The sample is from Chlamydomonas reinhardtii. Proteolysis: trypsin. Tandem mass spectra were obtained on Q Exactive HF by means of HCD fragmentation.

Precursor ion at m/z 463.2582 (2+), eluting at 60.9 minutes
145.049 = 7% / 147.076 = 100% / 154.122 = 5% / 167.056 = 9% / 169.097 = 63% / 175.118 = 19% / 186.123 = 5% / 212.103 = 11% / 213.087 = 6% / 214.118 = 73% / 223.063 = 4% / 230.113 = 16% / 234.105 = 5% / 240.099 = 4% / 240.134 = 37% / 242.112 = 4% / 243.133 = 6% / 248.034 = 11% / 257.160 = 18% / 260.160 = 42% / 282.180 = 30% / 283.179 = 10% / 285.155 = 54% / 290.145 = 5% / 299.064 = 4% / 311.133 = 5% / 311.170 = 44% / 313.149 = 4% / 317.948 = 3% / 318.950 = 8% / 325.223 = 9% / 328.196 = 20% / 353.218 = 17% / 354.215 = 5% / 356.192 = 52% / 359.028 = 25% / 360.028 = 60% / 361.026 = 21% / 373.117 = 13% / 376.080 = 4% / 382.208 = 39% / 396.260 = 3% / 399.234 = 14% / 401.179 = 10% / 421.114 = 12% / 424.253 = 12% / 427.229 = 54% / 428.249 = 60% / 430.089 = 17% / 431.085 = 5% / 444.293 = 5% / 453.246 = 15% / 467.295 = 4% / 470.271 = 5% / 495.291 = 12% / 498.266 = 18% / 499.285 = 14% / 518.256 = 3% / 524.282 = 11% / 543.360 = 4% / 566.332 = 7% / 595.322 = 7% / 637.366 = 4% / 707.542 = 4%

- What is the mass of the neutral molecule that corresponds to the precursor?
  It comes to 924.502 Da, via (m/z − 1.00728) × 2.

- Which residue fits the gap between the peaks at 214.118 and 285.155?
  The difference is 71.037, which corresponds to alanine (A), residue mass 71.037.

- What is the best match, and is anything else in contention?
  AAAAAAAPALQ
Estimated probability: 0.99
Next best: none found

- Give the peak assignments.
  147.076: y1
169.097: internal-AP
186.123: a3
214.118: b3
240.134: internal-AAP
243.133: y2-NH3
257.160: a4
260.160: y2
282.180: internal-PAL
285.155: b4
311.170: internal-AAAP
328.196: a5
353.218: internal-APAL
356.192: b5
399.234: a6
427.229: b6
428.249: y4
470.271: a7
498.266: b7
499.285: y5
595.322: b8

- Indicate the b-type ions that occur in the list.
  b3, b4, b5, b6, b7 and b8.

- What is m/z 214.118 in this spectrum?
  The identity of the m/z 214.118 peak is b3: the first 3 residues (AAA), charge 1+.

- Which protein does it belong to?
  Hcy-binding domain-containing protein (CHLRE_10g455650v5, A0A2K3DBI0), residues 441 to 451.

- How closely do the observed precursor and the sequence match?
  theoretical_mz=463.2587; error=-1.1 ppm.